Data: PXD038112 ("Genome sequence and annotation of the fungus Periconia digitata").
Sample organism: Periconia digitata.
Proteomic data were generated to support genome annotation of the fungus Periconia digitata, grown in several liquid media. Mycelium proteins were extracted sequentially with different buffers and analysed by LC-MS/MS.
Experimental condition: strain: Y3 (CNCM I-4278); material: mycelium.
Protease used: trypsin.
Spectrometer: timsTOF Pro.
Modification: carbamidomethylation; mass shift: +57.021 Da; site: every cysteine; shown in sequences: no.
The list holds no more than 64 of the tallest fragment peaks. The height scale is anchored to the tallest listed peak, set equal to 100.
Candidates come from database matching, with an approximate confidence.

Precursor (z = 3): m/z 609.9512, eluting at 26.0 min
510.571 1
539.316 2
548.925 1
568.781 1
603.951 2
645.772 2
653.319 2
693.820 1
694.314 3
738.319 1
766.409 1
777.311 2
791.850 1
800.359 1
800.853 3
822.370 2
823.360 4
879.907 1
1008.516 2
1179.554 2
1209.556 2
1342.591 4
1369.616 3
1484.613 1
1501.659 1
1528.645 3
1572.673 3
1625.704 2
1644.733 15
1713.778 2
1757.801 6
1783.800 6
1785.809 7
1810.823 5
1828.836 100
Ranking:
* ALAADPTKPSGLDLYSR + an iron(III) ion in place of three protons (+52.911 Da) (site open) | weak, 40%
Neutral mass: 1826.832 Da
Assignments:
- 603.951: p-H2O+++
- 645.772: b13++
- 653.319: y5+
- 693.820: b14-NH3++
- 766.409: y6+
- 822.370: y15++
- 1484.613: y13-NH3+
- 1501.659: y13+
- 1572.673: y14+
- 1625.704: y15-H2O+